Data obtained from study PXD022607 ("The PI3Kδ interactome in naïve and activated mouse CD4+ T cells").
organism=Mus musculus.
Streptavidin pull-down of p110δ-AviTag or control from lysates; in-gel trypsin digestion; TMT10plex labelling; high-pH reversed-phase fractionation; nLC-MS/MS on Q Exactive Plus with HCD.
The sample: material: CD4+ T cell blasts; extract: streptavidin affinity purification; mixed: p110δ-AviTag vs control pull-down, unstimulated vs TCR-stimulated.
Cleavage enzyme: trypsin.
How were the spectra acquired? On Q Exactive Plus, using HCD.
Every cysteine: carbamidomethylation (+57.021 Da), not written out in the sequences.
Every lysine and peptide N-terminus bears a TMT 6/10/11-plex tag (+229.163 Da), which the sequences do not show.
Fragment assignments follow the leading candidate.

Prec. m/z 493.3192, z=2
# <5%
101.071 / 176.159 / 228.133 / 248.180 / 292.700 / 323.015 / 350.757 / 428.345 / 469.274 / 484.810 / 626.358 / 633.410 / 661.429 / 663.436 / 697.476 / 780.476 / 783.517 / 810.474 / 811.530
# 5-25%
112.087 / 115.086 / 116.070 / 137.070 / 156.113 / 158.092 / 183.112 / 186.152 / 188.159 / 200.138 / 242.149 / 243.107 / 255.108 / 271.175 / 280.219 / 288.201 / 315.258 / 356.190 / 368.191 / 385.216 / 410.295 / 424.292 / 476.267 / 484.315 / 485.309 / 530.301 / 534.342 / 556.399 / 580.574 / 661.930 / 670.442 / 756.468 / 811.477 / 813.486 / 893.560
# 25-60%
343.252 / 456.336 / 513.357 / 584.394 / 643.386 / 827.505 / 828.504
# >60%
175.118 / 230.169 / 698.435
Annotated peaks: y(1) (175.118), y(2) (288.201), y(5) (530.301), y(6) (643.386), b(1) (343.252), b(2) (456.336), b(3) (513.357), b(4) (584.394), b(5) (698.435), y(1)-NH3 (158.092), y(2)-NH3 (271.175), y(3)-NH3 (385.216), y(6)-NH3 (626.358), a(1) (315.258), a(2) (428.345), a(4) (556.399), a(5) (670.442), precursor-H2O++ (484.315), precursor-NH3++ (484.810), int(NI-CO) (200.138), int(NI) (228.133), int(LGA) (242.149), int(GAN) (243.107), int(LGAN) (356.190), imm. R-NH3 (112.087), intact tag (230.169)
Best match: LLGANIR
Match confidence: highly likely
Competing matches: none found
Chemical formula: C41[13C]4H81N12[15N]O11; Theoretical neutral mass: 984.6283 Da; Precursor mass error: -4.5 ppm; Matched intensity: 69%; Order not shown by the fragments: none